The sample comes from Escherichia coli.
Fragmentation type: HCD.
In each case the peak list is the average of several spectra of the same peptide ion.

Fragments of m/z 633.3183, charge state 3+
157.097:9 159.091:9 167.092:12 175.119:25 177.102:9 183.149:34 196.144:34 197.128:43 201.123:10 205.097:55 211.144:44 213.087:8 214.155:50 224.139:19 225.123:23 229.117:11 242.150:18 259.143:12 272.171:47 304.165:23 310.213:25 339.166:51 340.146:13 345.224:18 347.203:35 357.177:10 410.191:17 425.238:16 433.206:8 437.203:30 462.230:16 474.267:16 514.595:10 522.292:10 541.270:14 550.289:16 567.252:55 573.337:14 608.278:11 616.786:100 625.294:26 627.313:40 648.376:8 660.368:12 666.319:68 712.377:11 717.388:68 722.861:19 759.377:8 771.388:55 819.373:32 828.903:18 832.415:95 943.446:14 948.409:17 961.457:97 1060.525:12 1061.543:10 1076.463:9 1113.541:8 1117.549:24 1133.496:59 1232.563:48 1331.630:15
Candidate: QLDPLVVGQEH[+57.0215]YDTAR, 0.99
PTMs: carbamidomethylation on H11
Molecular formula: C82H128N24O28
Theoretical neutral mass: 1896.9330 Da
Protein match: ATP synthase subunit beta (atpD, P0ABB4)
Species: Escherichia coli
Residues whose order the peaks leave open: Q1-L2, G8-Q9, T14-A15
Identified fragments:
int(VG) 157.10
y1+ 175.12
int(PL-CO) 183.15
int(LD-CO) 201.12
int(PL) 211.14
int(DP) 213.09
a2+ 214.16
b2-H2O+ 224.14
b2-NH3+ 225.12
int(LD) 229.12
b2+ 242.15
int(PLV) 310.21
b3-H2O+ 339.17
b3-NH3+ 340.15
y3+ 347.20
b3+ 357.18
y6++ 410.19
int(DPLV) 425.24
b4-NH3+ 437.20
y4+ 462.23
y13+++ 514.60
b5-NH3+ 550.29
y9++ 567.25
y10++ 616.79
y5+ 625.29
p-H2O+++ 627.31
b6-H2O+ 648.38
y11++ 666.32
y12++ 722.86
y13++ 771.39
y6+ 819.37
y14++ 828.90
y7+ 948.41
y9+ 1133.50
y10+ 1232.56
y11+ 1331.63